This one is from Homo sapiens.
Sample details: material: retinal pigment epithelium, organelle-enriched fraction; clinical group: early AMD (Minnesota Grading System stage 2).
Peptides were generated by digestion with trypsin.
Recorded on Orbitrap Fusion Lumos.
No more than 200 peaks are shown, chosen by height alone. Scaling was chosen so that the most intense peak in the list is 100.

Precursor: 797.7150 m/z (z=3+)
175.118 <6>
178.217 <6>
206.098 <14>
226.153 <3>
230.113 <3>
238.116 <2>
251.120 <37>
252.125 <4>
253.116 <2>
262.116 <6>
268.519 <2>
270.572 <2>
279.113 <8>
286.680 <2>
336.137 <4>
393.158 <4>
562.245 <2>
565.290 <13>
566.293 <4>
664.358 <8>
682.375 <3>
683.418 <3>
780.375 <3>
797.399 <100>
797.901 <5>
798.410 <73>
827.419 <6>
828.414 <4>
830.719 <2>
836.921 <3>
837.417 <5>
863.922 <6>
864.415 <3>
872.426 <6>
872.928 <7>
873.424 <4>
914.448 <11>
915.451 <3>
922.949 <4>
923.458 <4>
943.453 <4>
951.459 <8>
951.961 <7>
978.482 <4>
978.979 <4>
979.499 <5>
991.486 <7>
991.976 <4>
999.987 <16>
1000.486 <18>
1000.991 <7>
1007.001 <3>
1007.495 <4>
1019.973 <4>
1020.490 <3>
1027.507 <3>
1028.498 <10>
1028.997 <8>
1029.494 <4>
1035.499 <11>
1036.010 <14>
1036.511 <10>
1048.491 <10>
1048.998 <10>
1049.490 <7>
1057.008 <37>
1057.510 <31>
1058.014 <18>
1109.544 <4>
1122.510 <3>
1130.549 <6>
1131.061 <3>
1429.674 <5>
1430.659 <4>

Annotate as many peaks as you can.
mz,ion
175.118,y1
565.290,y5
664.358,y6
827.419,y7
914.448,y8
1429.674,y13
872.426,y16 2+
922.949,y17 2+
951.459,y18 2+
999.987,y19 2+
1028.498,y20 2+
1057.008,y21 2+
1130.549,y22 2+
279.113,b2
336.137,b3
393.158,b4
863.922,y16-NH3 2+
991.486,y19-NH3 2+
1019.973,y20-NH3 2+
1048.491,y21-NH3 2+
251.120,a2
230.113,internal GTA
262.116,internal FGG
252.125,a2 isotope
566.293,y5 isotope
872.928,y16 2+ isotope
873.424,y16 2+ 2nd isotope
915.451,y8 isotope
923.458,y17 2+ isotope
951.961,y18 2+ isotope
1000.486,y19 2+ isotope
1000.991,y19 2+ 2nd isotope
1028.997,y20 2+ isotope
1029.494,y20 2+ 2nd isotope
1048.998,y21-NH3 2+ isotope
1049.490,y21-NH3 2+ 2nd isotope
1057.510,y21 2+ isotope
1058.014,y21 2+ 2nd isotope

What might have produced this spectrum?
MFGGPGTASRPSSSR(cit)SYVTTSTR
ID confidence: probable

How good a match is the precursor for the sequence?
The expected m/z is 797.7168, making the error -2.2 ppm.

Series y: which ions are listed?
y1, y5, y6, y7, y8, y13, y16, y17, y18, y19, y20, y21 and y22.